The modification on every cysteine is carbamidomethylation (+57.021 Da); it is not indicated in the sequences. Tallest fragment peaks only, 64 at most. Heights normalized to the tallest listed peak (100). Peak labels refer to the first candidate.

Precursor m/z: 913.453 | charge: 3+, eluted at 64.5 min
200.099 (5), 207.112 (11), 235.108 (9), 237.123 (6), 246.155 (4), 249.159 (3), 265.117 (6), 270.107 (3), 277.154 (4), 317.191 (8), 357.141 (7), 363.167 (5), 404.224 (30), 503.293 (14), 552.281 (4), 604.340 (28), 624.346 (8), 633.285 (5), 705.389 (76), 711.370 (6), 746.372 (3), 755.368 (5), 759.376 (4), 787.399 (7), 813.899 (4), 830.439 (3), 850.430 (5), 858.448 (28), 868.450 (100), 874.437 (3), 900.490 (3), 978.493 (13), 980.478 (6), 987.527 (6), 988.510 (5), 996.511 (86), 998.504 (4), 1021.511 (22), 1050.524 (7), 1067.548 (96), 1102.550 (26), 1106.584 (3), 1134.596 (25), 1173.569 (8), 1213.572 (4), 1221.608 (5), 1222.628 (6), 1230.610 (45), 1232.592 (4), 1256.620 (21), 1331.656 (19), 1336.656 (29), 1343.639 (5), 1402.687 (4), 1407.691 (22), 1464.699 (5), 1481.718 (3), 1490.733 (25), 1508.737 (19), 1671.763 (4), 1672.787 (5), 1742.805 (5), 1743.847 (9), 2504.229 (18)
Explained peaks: 246.155 [y2]; 317.191 [y3]; 404.224 [y4]; 503.293 [y5]; 604.340 [y6]; 705.389 [y7]; 868.450 [y8]; 996.511 [y9]; 1067.548 [y10]; 1230.610 [y11]; 1331.656 [y12]; 1402.687 [y13]; 2504.229 [y23]; 235.108 [b2]; 759.376 [b7]; 858.448 [b8]; 1021.511 [b9]; 1134.596 [b10]; 1336.656 [b12]; 1407.691 [b13]; 1508.737 [b14]; 850.430 [y8-H2O]; 978.493 [y9-H2O]; 1050.524 [y10-NH3]; 1213.572 [y11-NH3]; 1490.733 [b14-H2O]; 207.112 [a2]; 237.123 [internal TY-CO]; 249.159 [internal YL-CO]; 265.117 [internal TY]; 270.107 [internal PGD]; 277.154 [internal YL]; 357.141 [internal SPGD]; 363.167 [internal YAQ]; 624.346 [internal PGDRVV]
Peptide call: FSPGDRVVYLSDATYAQYTTVSAAR 99%
Mods: none
Calculated mass: 2737.3348 Da
Matched intensity: 82%
Bonds covered: 17 of 24
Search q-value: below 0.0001
Taxon: Sordaria macrospora

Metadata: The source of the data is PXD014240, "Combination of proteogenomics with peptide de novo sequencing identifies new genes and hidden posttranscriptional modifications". organism=Sordaria macrospora. Proteogenomics study refining the genome annotation of the model fungus Sordaria macrospora by combining database searches, six-frame translation and de novo peptide sequencing. Wild-type mycelium was grown in different media (BMM, CM, SWG) and for different times (2 to 7 days) to cover developmental and physiological states, including detection of A-to-I RNA editing events. Sample conditions: strain: R19027 (wild type); genotype: wild type; genome: PRJNA391581; material: mycelium; time: 7 days; medium: BMM liquid medium; method: trypsin digestion, pH 8. The protease here was trypsin.